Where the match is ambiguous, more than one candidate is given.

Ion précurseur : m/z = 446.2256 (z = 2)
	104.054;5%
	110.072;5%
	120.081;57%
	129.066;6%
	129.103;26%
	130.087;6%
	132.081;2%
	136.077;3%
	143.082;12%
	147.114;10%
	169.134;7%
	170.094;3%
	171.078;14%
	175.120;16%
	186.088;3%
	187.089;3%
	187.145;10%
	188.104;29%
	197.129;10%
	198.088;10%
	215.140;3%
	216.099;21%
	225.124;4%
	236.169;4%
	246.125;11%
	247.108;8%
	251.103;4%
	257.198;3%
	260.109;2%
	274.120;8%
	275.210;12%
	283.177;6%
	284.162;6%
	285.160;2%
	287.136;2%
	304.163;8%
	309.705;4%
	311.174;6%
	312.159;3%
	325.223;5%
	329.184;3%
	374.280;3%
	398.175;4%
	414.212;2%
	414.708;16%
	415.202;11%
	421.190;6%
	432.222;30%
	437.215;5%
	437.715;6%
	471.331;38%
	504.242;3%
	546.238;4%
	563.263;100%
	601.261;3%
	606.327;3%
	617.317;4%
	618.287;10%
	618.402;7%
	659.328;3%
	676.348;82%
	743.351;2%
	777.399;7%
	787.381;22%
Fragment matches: imm. M (104.05); y1 (175.12); internal TL-CO (187.15); a2 (188.10); internal TL-H2O (197.13); b2-H2O (198.09); internal TL (215.14); b2 (216.10); internal MQ (260.11); y2-NH3 (287.14); y2 (304.16); b3-H2O (311.17); b3-NH3 (312.16); b3 (329.18); y3-H2O (414.21); y3 (432.22); precursor-H2O^2+ (437.22); precursor-H2O^2+ 13C (437.72); y4-NH3 (546.24); y4 (563.26); y5-NH3 (659.33); y5 (676.35); y6 (777.40)
Hits: {"NTLMQER": "99%"}
Modified residues: none
Chemical formula: C35H62N12O13S
Theoretical neutral mass: 890.4280 Da
Mass error: +9.7 ppm
Share of listed intensity explained: 50%
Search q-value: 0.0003
Source protein: Alpha,alpha-trehalose-phosphate synthase [UDP-forming] A (DEACI_1038, A0A8S0Y270)
Location: 445-451
Precursor neutral mass: 890.437 Da
Order not shown by the fragments: none

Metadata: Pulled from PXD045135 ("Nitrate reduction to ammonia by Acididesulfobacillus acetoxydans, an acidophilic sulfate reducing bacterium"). The biological source of the sample is Acididesulfobacillus acetoxydans. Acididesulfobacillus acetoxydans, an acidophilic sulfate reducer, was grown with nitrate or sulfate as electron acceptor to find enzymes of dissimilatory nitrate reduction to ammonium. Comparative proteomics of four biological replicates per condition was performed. Recorded for this sample: strain: DSM 29876; material: cells; medium: anoxic basal medium with glycerol and yeast extract; time: mid-exponential phase; treatment: nitrate as electron acceptor (20 mM nitrate). Proteins were subjected to digestion with trypsin. The spectra come from Orbitrap Exploris 480, and fragmentation was by HCD.